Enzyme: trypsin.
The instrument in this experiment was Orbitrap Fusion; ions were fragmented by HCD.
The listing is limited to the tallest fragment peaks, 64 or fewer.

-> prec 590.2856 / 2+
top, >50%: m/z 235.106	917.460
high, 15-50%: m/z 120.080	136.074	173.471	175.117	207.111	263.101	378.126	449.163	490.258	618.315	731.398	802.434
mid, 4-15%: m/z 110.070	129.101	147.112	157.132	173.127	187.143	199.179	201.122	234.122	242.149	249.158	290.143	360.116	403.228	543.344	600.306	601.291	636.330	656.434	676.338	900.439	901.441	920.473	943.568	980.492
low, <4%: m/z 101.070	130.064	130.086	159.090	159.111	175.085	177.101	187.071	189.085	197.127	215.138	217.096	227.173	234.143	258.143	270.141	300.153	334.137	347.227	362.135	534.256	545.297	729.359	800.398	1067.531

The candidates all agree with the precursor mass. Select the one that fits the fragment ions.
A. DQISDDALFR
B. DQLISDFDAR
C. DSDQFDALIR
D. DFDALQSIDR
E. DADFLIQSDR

Answer: D, DFDALQSIDR.

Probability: 99%
Fragment matches:
| m/z | ion |
|---|---|
| 175.117 | y1+ |
| 290.143 | y2+ |
| 403.228 | y3+ |
| 490.258 | y4+ |
| 618.315 | y5+ |
| 731.398 | y6+ |
| 802.434 | y7+ |
| 917.460 | y8+ |
| 263.101 | b2+ |
| 378.126 | b3+ |
| 449.163 | b4+ |
| 600.306 | y5-H2O+ |
| 601.291 | y5-NH3+ |
| 900.439 | y8-NH3+ |
| 360.116 | b3-H2O+ |
| 235.106 | a2+ |
| 173.127 | internal SI-CO |
| 187.071 | internal DA |
| 201.122 | internal SI |
| 242.149 | internal LQ |
| 300.153 | internal DAL |
| 334.137 | internal FDA |
| 101.070 | immonium Q |
| 120.080 | immonium F |